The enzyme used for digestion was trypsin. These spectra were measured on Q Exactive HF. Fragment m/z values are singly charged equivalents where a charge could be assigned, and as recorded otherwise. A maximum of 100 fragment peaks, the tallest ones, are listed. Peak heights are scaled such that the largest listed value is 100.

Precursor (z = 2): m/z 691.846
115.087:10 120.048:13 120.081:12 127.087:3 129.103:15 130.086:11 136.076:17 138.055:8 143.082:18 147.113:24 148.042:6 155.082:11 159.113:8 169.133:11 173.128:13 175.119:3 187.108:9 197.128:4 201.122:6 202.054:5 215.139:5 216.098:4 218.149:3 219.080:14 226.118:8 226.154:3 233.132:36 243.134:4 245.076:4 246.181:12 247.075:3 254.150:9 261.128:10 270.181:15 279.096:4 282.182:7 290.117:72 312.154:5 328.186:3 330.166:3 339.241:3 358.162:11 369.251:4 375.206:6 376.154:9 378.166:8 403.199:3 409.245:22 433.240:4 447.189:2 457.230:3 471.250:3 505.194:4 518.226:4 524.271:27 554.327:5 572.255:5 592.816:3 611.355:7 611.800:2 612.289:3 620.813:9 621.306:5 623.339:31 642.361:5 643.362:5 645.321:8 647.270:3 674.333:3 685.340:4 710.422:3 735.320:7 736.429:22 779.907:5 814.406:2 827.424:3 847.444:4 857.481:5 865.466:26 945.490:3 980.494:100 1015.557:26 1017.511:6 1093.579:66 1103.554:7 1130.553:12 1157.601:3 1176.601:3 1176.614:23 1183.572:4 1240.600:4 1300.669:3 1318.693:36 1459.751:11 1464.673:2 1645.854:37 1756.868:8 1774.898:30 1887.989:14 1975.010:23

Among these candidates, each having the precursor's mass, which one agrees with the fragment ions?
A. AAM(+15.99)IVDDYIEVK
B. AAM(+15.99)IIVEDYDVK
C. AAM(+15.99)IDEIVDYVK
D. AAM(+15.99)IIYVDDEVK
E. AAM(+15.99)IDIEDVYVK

Select C (AAM(+15.99)IDEIVDYVK). Matched ions (b and y): 9 for A, 10 for B, 16 for C, 9 for D and 14 for E.

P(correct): 0.99
Identified fragments:
147.113 y1+
246.181 y2+
409.245 y3+
524.271 y4+
623.339 y5+
736.429 y6+
865.466 y7+
433.240 y7++
980.494 y8+
1093.579 y9+
620.813 y10++
143.082 b2+
290.117 b3+
403.199 b4+
518.226 b5+
647.270 b6+
129.103 y1-H2O+
130.086 y1-NH3+
1176.614 y10-CH4SO+
611.800 y10-H2O++
226.118 b3-CH4SO+
115.087 a2+
375.206 a4+
215.139 internal EI-CO
219.080 internal AM(+15.99)
233.132 internal M(+15.99)I-CO
243.134 internal EI
245.076 internal DE
261.128 internal M(+15.99)I
279.096 internal DY
328.186 internal IVD
358.162 internal IDE
376.154 internal M(+15.99)ID
378.166 internal VDY
447.189 internal AM(+15.99)ID
457.230 internal DEIV
505.194 internal M(+15.99)IDE
136.076 imm(Y)